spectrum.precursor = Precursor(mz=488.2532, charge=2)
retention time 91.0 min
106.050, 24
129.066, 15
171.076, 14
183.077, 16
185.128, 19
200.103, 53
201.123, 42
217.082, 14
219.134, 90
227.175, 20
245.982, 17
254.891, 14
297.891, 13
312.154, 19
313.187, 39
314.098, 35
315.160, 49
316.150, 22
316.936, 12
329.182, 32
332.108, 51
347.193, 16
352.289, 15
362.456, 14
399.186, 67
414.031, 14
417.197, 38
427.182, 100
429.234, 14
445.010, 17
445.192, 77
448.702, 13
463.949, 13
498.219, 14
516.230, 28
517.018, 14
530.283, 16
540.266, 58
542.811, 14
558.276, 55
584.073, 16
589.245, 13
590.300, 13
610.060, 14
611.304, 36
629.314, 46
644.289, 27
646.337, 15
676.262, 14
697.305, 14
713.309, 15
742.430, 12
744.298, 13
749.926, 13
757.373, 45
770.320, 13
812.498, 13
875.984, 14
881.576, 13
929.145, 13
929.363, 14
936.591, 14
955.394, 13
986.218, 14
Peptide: ESDILAQLS
Assignment confidence: secure, 99%
Precursor mass error: -0.2 ppm
Intensity explained: 58%
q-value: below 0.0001
Protein match: 20 kDa chaperonin, chloroplastic (CHLRE_08g358562v5, A0A2K3DG79)
Position in protein: 208-216
Precursor neutral mass: 974.492 Da
Identified fragments: 106.050 = y1 | 185.128 = int(LA) | 200.103 = int(AQ) | 201.123 = y2-H2O | 217.082 = b2 | 219.134 = y2 | 227.175 = int(IL) | 313.187 = int(LAQ) | 314.098 = b3-H2O | 316.150 = int(SDI) | 329.182 = y3-H2O | 332.108 = b3 | 347.193 = y3 | 417.197 = a4 | 427.182 = b4-H2O | 429.234 = int(SDIL) | 445.192 = b4 | 530.283 = a5 | 540.266 = b5-H2O | 558.276 = b5 | 611.304 = b6-H2O | 629.314 = b6 | 757.373 = b7

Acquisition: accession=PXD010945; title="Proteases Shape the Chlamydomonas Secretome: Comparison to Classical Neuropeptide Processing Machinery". Species sampled: Chlamydomonas reinhardtii. Recorded for this sample: material: soluble secretome of mating gametes; extract: SDS-PAGE gel slice, tryptic digest. Peptides were generated by digestion with trypsin. Acquisition instrument: Orbitrap Fusion.